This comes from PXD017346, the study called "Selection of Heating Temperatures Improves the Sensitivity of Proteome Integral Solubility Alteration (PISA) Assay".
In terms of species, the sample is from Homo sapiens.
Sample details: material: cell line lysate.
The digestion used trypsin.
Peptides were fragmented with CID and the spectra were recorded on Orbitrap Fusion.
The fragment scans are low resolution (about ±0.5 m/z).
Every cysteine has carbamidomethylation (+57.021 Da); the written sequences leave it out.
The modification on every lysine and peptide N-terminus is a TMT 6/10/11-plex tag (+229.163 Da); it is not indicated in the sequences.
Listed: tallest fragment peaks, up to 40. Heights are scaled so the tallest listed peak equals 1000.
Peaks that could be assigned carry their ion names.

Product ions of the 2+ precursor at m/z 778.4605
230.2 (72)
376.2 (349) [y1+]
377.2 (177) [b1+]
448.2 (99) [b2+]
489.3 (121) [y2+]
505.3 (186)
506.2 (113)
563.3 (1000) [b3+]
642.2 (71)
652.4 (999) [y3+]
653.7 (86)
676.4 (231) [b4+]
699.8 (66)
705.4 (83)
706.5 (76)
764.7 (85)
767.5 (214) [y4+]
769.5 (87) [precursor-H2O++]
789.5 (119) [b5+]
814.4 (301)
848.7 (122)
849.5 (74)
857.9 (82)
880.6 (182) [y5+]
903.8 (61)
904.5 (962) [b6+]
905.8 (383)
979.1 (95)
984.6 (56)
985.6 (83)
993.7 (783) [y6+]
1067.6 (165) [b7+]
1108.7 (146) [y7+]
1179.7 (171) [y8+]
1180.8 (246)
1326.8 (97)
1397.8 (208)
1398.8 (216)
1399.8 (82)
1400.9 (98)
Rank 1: FADLLDYIK (99%)
Modified residues: only the fixed ones
Cleavages seen: 8 of 8
Source protein: Hypoxanthine-guanine phosphoribosyltransferase (HPRT1, P00492)
Residues: 75-83
Organism: Homo sapiens
Order not shown by the fragments: none